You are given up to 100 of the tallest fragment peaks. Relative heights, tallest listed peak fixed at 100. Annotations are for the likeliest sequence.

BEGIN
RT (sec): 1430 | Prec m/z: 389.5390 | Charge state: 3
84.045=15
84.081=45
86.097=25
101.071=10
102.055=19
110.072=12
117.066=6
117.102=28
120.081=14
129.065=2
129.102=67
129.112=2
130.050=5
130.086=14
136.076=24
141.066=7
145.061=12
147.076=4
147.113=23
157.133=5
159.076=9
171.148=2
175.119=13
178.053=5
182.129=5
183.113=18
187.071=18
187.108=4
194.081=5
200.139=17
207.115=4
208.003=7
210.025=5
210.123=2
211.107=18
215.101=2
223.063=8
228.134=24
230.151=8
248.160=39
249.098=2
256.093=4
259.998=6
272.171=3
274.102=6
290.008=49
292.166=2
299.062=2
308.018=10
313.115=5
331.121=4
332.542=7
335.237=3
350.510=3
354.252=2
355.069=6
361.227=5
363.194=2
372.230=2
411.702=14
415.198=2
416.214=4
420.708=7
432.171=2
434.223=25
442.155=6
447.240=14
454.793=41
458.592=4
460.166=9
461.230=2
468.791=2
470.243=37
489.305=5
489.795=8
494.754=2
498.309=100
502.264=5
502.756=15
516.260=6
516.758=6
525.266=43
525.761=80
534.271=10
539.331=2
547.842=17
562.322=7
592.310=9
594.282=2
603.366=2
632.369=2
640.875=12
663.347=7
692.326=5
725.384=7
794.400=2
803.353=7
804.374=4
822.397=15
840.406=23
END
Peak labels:
147.113	y1
248.160	y2
434.223	y4
562.322	y5
725.384	y6
363.194	y6 2+
840.406	y7
420.708	y7 2+
470.243	y8 2+
534.271	y9 2+
228.134	b2
129.102	y1-H2O
130.086	y1-NH3
230.151	y2-H2O
416.214	y4-H2O
822.397	y7-H2O
411.702	y7-H2O 2+
525.266	y9-H2O 2+
525.761	y9-NH3 2+
210.123	b2-H2O
211.107	b2-NH3
200.139	a2
84.045	imm E-H2O
84.081	imm K-NH3
101.071	imm Q
102.055	imm E
136.076	imm Y
Proposed peptide: VQVS[+27.9949]YKGETK [fairly confident]
Modifications: formylation on S4 | Mass error: -2.3 ppm | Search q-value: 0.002 | Organism: Homo sapiens | Neutral mass: 1165.595 Da

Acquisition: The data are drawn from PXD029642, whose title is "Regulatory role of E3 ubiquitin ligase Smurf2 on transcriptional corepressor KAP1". Sample from Homo sapiens. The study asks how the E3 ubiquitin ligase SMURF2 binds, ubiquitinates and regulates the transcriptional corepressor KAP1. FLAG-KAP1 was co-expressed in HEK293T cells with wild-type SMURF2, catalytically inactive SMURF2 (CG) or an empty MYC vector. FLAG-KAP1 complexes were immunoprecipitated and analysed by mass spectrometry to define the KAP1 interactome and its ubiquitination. Recorded for this sample: strain: HEK293T; material: cells; genotype: FLAG-KAP1 overexpression. Peptides were produced with trypsin as the protease. Mass spectrometer: Q Exactive. Fragmentation method: HCD.